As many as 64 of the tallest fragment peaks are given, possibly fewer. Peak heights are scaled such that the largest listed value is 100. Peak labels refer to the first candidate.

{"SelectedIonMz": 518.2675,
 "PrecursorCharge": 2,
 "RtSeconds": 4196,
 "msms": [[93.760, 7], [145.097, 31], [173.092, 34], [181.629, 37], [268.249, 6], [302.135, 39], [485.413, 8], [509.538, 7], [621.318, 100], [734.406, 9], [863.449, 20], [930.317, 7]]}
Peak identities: 145.097 a2 | 173.092 b2 | 302.135 b3 | 621.318 y5 | 734.406 y6 | 863.449 y7
Interpretation: TAEIPMFAR 80%
Precursor neutral mass: 1034.520 Da

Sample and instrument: The sample was taken from Arabidopsis thaliana. Sample conditions: genotype: DCS1 overexpression (YFP tag); treatment: immunoprecipitation bait DCS1 (YFP tag). The protein sample was treated with trypsin for digestion. Acquisition: HCD on Orbitrap Fusion.